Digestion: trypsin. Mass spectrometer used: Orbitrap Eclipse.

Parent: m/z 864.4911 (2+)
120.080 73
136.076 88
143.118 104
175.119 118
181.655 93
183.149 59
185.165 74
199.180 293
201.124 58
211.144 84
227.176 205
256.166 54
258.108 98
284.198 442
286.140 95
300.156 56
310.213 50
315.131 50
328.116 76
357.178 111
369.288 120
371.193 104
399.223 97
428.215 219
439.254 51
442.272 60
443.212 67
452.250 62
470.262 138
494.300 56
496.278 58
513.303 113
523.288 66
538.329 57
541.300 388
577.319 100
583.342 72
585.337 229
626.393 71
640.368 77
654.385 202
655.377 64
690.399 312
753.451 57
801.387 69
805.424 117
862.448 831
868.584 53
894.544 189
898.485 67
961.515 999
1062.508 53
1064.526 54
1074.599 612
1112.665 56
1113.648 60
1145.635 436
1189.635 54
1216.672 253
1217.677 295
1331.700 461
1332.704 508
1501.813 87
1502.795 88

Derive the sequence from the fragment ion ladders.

The precursor ion (m/z 864.4911, charge 2+) has a neutral mass of 1726.968 Da.

y series (read from the C-terminus; start 19.018, water plus a proton):
y1 175.119: +156.101 = R
y 577.319: +402.200 = a stretch of undetermined residues
y 690.399: +113.080 = L/I
y 805.424: +115.025 = D
y 862.448: +57.024 = G
y 961.515: +99.067 = V
y 1074.599: +113.084 = L/I
y 1145.635: +71.036 = A
y 1216.672: +71.037 = A
y 1331.700: +115.028 = D
y 1501.813: +170.113 = a gap that may be A + V, or G + L/I (this step gives no order)
What remains between the final y ion and the whole peptide (MH+)? 226.16 = a mass that would fit L/I + L/I

Take a proton (1.007) as the start and read the b series from the N-terminus:
b2 227.176: +226.169 = a mass that would fit L/I + L/I
b3 284.198: +57.022 = G
b 583.342: +299.144 = a gap that may be L/I + W (this step gives no order)
b 654.385: +71.043 = A

Between the cleavages of b 284.198 and y 1331.700, by the precursor mass: 113.08 = L/I

Partial sequence: <226.169>GLDAALVGDL<402.200>R. Mass does not tell L from I, so L stands for either.

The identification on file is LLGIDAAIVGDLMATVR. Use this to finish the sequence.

226.169: LL, 226.168 by calculation
402.200: MATV, 402.194 by calculation
The whole peptide comes to 1726.965 Da, against 1726.968 measured.

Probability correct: 99%
Peak annotations:
175.119: y1
577.319: y5
690.399: y6
805.424: y7
862.448: y8
961.515: y9
1074.599: y10
1145.635: y11
1216.672: y12
1331.700: y13
1501.813: y15
227.176: b2
284.198: b3
583.342: b6
654.385: b7
494.300: b5-H2O
199.180: a2
626.393: a7
201.124: int. TV
256.166: int. AAI
258.108: int. DAA
286.140: int. GID
300.156: int. IDA
357.178: int. GIDA
371.193: int. IDAA
399.223: int. LGID
1217.677: y12 M+1
1332.704: y13 M+1